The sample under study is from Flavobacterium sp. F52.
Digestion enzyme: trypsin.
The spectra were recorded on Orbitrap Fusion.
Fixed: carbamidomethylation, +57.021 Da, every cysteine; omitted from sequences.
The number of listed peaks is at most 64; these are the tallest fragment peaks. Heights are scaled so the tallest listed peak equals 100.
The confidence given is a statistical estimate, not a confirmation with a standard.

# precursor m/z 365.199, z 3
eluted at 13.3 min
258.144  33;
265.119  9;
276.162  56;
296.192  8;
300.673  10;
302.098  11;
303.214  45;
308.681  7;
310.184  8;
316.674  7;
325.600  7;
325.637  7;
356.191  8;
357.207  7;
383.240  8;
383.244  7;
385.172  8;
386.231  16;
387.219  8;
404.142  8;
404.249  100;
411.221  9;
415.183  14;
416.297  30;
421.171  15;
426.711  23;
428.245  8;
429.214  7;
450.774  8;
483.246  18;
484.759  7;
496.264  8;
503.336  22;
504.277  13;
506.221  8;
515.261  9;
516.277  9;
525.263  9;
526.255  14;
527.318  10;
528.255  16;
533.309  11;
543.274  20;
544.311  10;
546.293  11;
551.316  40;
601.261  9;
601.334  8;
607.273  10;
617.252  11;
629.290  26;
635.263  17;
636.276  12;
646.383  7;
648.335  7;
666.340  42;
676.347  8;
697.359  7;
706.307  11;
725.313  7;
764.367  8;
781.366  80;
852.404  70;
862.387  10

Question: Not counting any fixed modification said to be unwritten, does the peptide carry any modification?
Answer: No modification to report.

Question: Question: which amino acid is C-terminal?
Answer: Lysine [K].

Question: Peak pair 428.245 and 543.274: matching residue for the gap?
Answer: Observed 115.029, residue mass 115.027, matched to aspartate (D).

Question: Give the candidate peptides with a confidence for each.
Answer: KLADDFKEK (0.99)

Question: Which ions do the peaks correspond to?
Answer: y3 at 404.249, y6 at 781.366, y7 at 852.404, y4++ at 276.162, y5 at 666.340, y4 at 551.316, y2-H2O at 258.144, y7++ at 426.711, b5 at 543.274, y8++ at 483.246, y3-H2O at 386.231, b5-NH3 at 526.255, int ADD at 302.098, y4-H2O at 533.309, b4-NH3 at 411.221, b5-H2O at 525.263, b4 at 428.245, int DDFK at 506.221, y3-NH3 at 387.219, b3-NH3 at 296.192, y5-H2O at 648.335

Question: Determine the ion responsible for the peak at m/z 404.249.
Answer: The peak at m/z 404.249 is assigned to y3, which represents the last 3 residues (KEK), charge 1+.